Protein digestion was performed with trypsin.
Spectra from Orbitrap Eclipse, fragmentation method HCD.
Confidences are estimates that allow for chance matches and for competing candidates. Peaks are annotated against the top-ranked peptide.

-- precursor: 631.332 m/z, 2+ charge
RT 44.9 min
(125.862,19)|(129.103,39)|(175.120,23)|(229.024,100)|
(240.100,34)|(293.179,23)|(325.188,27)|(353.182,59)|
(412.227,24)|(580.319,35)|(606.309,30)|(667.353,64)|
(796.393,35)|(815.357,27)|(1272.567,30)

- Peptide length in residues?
  Its length is 11 residues.

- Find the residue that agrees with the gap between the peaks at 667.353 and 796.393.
  The match is glutamate (E): gap 129.040, residue mass 129.043.

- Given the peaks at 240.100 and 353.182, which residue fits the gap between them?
  The gap amounts to 113.082; the matching residue is leucine or isoleucine (L/I) at residue mass 113.084.

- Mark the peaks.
  412.227: y3 | 580.319: y5 | 667.353: y6 | 796.393: y7 | 240.100: b2 | 353.182: b3 | 129.103: y1-H2O | 325.188: a3

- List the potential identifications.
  {"(pyro)-QQLLESPAHQK": "99%"}

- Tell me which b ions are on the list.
  b2 and b3.

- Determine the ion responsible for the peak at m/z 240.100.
  It is b2 at m/z 240.100: the first 2 residues (QQ), charge 1+.